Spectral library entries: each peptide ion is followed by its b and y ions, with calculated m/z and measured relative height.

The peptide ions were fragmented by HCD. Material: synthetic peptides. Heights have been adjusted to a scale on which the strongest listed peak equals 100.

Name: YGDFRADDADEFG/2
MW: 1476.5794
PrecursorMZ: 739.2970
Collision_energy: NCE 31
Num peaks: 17
221.092 7 b2+
223.108 65 y2+
336.119 7 b3+
352.150 2 y3+
470.693 5 b8++
506.212 5 b9++
563.725 30 b10++
628.247 11 b11++
639.289 6 b5+
710.326 3 b6+
825.353 10 b7+
940.380 22 b8+
1011.417 14 b9+
1126.444 58 b10+
1142.475 2 y10+
1255.486 100 b11+
1314.523 3 y12+

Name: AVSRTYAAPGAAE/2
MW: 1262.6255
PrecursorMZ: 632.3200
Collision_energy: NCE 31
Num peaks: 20
148.060 19 y1+
171.113 3 b2+
219.098 29 y2+
290.135 2 y3+
347.156 2 y4+
410.719 4 b8++
414.246 2 b4+
444.209 66 y5+
459.246 2 b9++
487.756 23 b10++
515.246 6 y6+
523.275 14 b11++
558.793 3 b12++
678.357 5 b6+
749.394 18 b7+
820.431 100 b8+
974.505 17 b10+
1045.542 30 b11+
1093.527 2 y11+
1116.580 7 b12+

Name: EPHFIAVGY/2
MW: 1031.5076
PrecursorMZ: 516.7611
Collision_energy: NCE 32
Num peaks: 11
182.081 91 y1+
227.103 3 b2+
239.103 100 y2+
338.171 5 y3+
364.162 7 b3+
426.224 2 b8++
511.230 9 b4+
624.314 9 b5+
695.351 26 b6+
794.420 12 b7+
851.441 6 b8+

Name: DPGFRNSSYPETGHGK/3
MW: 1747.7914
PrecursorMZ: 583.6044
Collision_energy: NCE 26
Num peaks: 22
204.134 3 y2+
213.087 3 b2+
270.108 2 b3+
341.193 2 y3+
363.182 93 y7++
387.680 4 b7++
398.215 3 y4+
431.196 13 b8++
444.714 10 y8++
499.262 12 y5+
512.728 23 b9++
561.254 3 b10++
628.305 11 y6+
666.818 4 y12++
725.358 100 y7+
740.352 4 y13++
768.863 24 y14++
774.353 2 b7+
861.385 26 b8+
888.421 6 y8+
975.453 1 y9+
1024.448 30 b9+

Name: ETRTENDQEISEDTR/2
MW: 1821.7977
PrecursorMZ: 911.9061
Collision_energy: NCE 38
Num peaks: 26
175.119 11 y1+
231.098 2 b2+
276.167 100 y2+
387.199 5 b3+
391.194 5 y3+
488.246 1 b4+
520.236 2 y4+
552.234 1 b9++
607.268 7 y5+
617.289 4 b5+
720.352 7 y6+
731.332 2 b6+
846.359 23 b7+
847.385 17 y14++
849.395 4 y7+
974.417 3 b8+
977.453 13 y8+
1092.480 3 y9+
1103.460 8 b9+
1206.523 5 y10+
1216.544 2 b10+
1303.576 1 b11+
1335.566 2 y11+
1432.619 2 b12+
1436.614 3 y12+
1547.646 13 b13+

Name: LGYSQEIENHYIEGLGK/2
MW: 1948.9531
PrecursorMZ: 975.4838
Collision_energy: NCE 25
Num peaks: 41
147.113 11 y1+
171.113 3 b2+
204.134 94 y2+
317.218 18 y3+
334.176 11 b3+
374.240 100 y4+
421.208 13 b4+
503.282 95 y5+
549.267 17 b5+
616.366 43 y6+
636.833 4 y11++
667.804 3 b11++
678.309 40 b6+
701.354 4 y12++
724.346 6 b12++
765.383 26 y13++
779.430 50 y7+
788.868 10 b13++
791.393 31 b7+
808.899 73 y14++
817.378 38 b14++
873.920 11 b15++
890.431 65 y15++
902.431 17 b16++
916.489 39 y8+
918.942 49 y16++
920.436 20 b8+
1030.532 65 y9+
1034.479 13 b9+
1159.574 92 y10+
1171.538 31 b10+
1272.658 67 y11+
1334.601 32 b11+
1401.701 52 y12+
1447.685 57 b12+
1529.759 17 y13+
1576.728 57 b13+
1616.792 13 y14+
1633.749 15 b14+
1746.833 36 b15+
1803.855 4 b16+

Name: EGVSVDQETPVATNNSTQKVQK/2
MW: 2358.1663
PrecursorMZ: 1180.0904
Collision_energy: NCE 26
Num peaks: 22
275.171 12 y2+
286.140 7 b3+
374.240 13 y3+
502.335 9 y4+
818.473 9 y7+
844.368 14 b8+
886.961 24 y16++
944.474 25 y17++
945.416 25 b9+
994.008 10 y18++
1037.524 37 y19++
1046.559 11 y9+
1107.038 11 b21++
1115.569 8 y21++
1141.537 13 b11+
1147.607 37 y10+
1218.644 36 y11+
1414.765 100 y13+
1515.812 35 y14+
1644.855 16 y15+
1772.914 8 y16+
1887.941 12 y17+

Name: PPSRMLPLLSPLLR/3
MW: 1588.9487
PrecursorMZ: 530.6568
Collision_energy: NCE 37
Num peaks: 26
175.119 19 y1+
219.627 3 b4++
249.674 12 y4++
285.147 4 b5++
288.203 5 y2+
293.190 2 y5++
341.689 30 b6++
390.215 24 b7++
401.287 9 y3+
438.246 2 b4+
446.757 8 b8++
454.800 1 y8++
498.340 38 y4+
503.299 3 b9++
546.815 2 b10++
569.286 5 b5+
585.372 44 y5+
682.370 24 b6+
698.456 42 y6+
746.955 100 y13++
811.540 11 y7+
892.507 19 b8+
908.593 22 y8+
1005.591 2 b9+
1021.677 3 y9+
1152.717 4 y10+

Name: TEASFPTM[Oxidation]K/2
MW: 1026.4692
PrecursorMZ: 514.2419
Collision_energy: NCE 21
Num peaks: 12
147.113 2 y1+
231.098 76 b2+
302.135 20 b3+
389.167 6 b4+
399.197 3 y7++
463.718 3 y8++
492.249 33 y4+
536.235 4 b5+
639.317 14 y5+
726.349 33 y6+
797.386 100 y7+
926.429 2 y8+

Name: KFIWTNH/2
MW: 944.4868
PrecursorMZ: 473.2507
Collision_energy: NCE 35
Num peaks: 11
156.077 100 y1+
270.120 45 y2+
276.171 13 b2+
371.167 47 y3+
389.255 11 b3+
557.247 47 y4+
575.334 3 b4+
670.331 29 y5+
676.382 3 b5+
790.425 3 b6+
817.399 19 y6+

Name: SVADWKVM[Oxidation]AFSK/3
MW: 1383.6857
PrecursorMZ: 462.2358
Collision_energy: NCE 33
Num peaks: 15
147.113 47 y1+
187.108 93 b2+
234.145 72 y2+
258.145 6 b3+
381.213 27 y3+
413.728 30 y7++
452.250 49 y4+
506.768 70 y8++
564.281 26 y9++
599.286 43 y5+
599.800 49 y10++
698.354 100 y6+
826.449 47 y7+
1012.528 6 y8+
1127.555 1 y9+